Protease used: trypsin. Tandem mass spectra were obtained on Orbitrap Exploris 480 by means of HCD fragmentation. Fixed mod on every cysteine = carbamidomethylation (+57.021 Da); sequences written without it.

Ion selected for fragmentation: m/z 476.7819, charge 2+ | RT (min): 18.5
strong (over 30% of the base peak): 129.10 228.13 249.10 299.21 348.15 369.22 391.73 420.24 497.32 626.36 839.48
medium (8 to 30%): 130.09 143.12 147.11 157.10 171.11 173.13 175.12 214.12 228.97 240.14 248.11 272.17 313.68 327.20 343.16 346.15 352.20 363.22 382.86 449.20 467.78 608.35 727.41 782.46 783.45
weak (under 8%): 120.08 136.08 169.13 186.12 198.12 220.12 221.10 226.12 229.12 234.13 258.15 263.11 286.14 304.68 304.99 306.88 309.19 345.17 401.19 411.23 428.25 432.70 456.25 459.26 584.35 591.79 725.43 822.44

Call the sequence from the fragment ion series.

Given a precursor m/z of 476.7819 and a charge of 2+, the neutral mass equals 951.549 Da.

The y ions, taken from the C-terminus, build up from water plus a proton (19.018):
y1 175.12: +156.10 = R
y2 272.17: +97.05 = P
y3 369.22: +97.05 = P
y4 497.32: +128.10 = K
y5 626.36: +129.04 = E
y6 725.43: +99.07 = V
y7 782.46: +57.03 = G
y8 839.48: +57.02 = G
Taking the last y ion from MH+ leaves 113.08 = L/I

b series (read from the N-terminus; start 1.007, a proton):
b2 171.11: +170.10 = perhaps A + V, or G + L/I (order unknown)
b3 228.13: +57.02 = G
b4 327.20: +99.07 = V
b5 456.25: +129.05 = E

The match is the peptide LGGVEKPPR. Its calculated mass is 951.550 Da. Telling L from I takes more than these masses.

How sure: 99%
Interpreted peaks: 129.10 [internal-GV-CO], 143.12 [a(2)+], 157.10 [internal-GV], 171.11 [b(2)+], 175.12 [y(1)+], 214.12 [internal-GGV], 228.13 [b(3)+], 229.12 [internal-VE], 240.14 [internal-EK-H2O], 258.15 [internal-EK], 272.17 [y(2)+], 286.14 [internal-GVE], 299.21 [a(4)+], 304.68 [y(5)-H2O++], 309.19 [b(4)-H2O+], 313.68 [y(5)++], 327.20 [b(4)+], 343.16 [internal-GGVE], 352.20 [y(3)-NH3+], 363.22 [y(6)++], 369.22 [y(3)+], 391.73 [y(7)++], 411.23 [y(8)-H2O++], 420.24 [y(8)++], 428.25 [a(5)+], 456.25 [b(5)+], 467.78 [parent-H2O++], 497.32 [y(4)+], 608.35 [y(5)-H2O+], 626.36 [y(5)+], 725.43 [y(6)+], 782.46 [y(7)+], 822.44 [y(8)-NH3+], 839.48 [y(8)+]